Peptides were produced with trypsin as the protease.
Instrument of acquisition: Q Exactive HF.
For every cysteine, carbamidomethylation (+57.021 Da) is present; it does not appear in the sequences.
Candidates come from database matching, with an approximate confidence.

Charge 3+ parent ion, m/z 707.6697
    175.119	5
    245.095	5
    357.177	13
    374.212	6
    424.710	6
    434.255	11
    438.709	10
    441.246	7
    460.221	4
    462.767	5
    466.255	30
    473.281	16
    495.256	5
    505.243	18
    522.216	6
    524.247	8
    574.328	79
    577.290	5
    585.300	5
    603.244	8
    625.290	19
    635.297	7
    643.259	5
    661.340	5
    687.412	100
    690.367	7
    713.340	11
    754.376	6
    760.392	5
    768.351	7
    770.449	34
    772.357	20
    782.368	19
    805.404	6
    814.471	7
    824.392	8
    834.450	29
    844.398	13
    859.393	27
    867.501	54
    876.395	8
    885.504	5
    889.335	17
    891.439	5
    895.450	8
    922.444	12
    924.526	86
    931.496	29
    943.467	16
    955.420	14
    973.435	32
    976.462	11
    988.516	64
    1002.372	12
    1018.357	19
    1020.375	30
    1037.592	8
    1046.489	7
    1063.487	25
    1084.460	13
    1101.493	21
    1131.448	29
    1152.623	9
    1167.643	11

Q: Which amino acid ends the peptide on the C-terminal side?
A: R = arginine.

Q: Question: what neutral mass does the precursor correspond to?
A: It comes to 2119.987 Da, via (m/z − 1.00728) × 3.

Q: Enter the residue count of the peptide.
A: The peptide is 20 residues long.

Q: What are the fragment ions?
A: 175.119 [y1]; 374.212 [y3]; 473.281 [y4]; 574.328 [y5]; 687.412 [y6]; 834.450 [y7]; 931.496 [y8]; 466.255 [y8^2+]; 988.516 [y9]; 603.244 [b6]; 1020.375 [b10]; 770.449 [y7-CH4SO]; 867.501 [y8-CH4SO]; 434.255 [y8-CH4SO^2+]; 924.526 [y9-CH4SO]; 1002.372 [b10-H2O]; 357.177 [internal GEGL]

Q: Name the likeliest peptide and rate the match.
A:
1. MGEGLDSNTDIGPM[+15.9949]ITVQAR (prob. 0.99)
Likely interfering peptide: SDGVKDELVLSGNDIESVSR/3 at m/z 707.02, with 577.290 [y5]; 805.404 [y7]; 844.398 [b8]; 943.467 [b9]; 976.462 [y9]